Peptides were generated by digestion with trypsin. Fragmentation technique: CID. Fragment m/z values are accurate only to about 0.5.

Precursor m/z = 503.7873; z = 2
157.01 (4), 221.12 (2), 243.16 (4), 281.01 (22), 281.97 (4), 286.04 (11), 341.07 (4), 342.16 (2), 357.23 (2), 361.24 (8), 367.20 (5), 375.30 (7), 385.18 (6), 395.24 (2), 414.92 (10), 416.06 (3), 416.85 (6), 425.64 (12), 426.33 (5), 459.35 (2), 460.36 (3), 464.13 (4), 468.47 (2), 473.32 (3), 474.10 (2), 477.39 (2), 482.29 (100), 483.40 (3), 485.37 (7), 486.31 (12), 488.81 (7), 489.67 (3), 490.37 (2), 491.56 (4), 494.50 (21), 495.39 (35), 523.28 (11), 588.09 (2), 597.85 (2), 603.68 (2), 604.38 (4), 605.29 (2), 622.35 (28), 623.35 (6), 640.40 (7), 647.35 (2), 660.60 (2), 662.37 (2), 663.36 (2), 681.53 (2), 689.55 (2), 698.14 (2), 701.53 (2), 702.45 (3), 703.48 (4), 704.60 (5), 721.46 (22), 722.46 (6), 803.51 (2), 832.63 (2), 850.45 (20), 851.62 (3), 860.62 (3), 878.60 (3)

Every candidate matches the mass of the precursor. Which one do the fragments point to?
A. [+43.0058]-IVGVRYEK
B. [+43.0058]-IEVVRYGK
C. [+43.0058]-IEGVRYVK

Candidate B. Matches (b and y ions) = 4 for A, 13 for B and 8 for C.

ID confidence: fairly confident
Marked peaks: 157.01: b1, 286.04: b2, 357.23: a3, 361.24: y6++, 385.18: b3, 425.64: y7++, 494.50: precursor-H2O++, 523.28: y4, 604.38: y5-H2O, 622.35: y5, 640.40: b5, 721.46: y6, 722.46: y6 iso1, 803.51: b6, 850.45: y7, 851.62: y7 iso1